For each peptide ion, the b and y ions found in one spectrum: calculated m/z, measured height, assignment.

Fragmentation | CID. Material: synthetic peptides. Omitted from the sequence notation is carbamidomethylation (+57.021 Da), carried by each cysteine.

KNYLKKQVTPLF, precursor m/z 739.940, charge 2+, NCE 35
* 243.145 -> 2 (b2)
* 279.170 -> 5 (y2)
* 376.223 -> 42 (y3)
* 388.245 -> 4 (b6(2+))
* 406.208 -> 3 (b3)
* 452.274 -> 1 (b7(2+))
* 477.271 -> 19 (y4)
* 519.293 -> 9 (b4)
* 537.340 -> 2 (y9(2+))
* 552.332 -> 11 (b9(2+))
* 576.339 -> 2 (y5)
* 600.859 -> 7 (b10(2+))
* 618.871 -> 4 (y10(2+))
* 647.388 -> 18 (b5)
* 657.401 -> 96 (b11(2+))
* 675.893 -> 73 (y11(2+))
* 704.398 -> 4 (y6)
* 775.482 -> 11 (b6)
* 832.493 -> 22 (y7)
* 903.541 -> 5 (b7)
* 960.588 -> 19 (y8)
* 1002.609 -> 33 (b8)
* 1073.672 -> 11 (y9)
* 1103.657 -> 100 (b9)
* 1200.710 -> 1 (b10)
* 1236.735 -> 10 (y10)
* 1313.794 -> 1 (b11)
* 1350.778 -> 3 (y11)

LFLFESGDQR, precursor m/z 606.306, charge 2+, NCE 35
* 175.119 -> 1 (y1)
* 261.160 -> 58 (b2)
* 303.178 -> 24 (y2)
* 346.154 -> 1 (y6(2+))
* 374.244 -> 33 (b3)
* 418.204 -> 7 (y3)
* 419.688 -> 2 (y7(2+))
* 475.226 -> 32 (y4)
* 476.230 -> 41 (y8(2+))
* 521.312 -> 16 (b4)
* 549.764 -> 10 (y9(2+))
* 562.258 -> 65 (y5)
* 650.355 -> 23 (b5)
* 691.301 -> 67 (y6)
* 737.387 -> 11 (b6)
* 794.408 -> 4 (b7)
* 838.369 -> 100 (y7)
* 909.435 -> 18 (b8)
* 951.453 -> 92 (y8)
* 1037.494 -> 4 (b9)
* 1098.521 -> 2 (y9)

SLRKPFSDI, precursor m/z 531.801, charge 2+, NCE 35
* 201.123 -> 3 (b2)
* 243.163 -> 1 (b4(2+))
* 247.129 -> 2 (y2)
* 291.690 -> 1 (b5(2+))
* 334.161 -> 2 (y3)
* 357.224 -> 6 (b3)
* 365.224 -> 4 (b6(2+))
* 408.740 -> 12 (b7(2+))
* 431.743 -> 3 (y7(2+))
* 466.253 -> 100 (b8(2+))
* 481.229 -> 1 (y4)
* 485.319 -> 17 (b4)
* 488.285 -> 2 (y8(2+))
* 578.282 -> 8 (y5)
* 582.372 -> 2 (b5)
* 706.377 -> 4 (y6)
* 729.441 -> 15 (b6)
* 816.473 -> 2 (b7)
* 862.478 -> 3 (y7)
* 931.500 -> 1 (b8)
* 975.562 -> 1 (y8)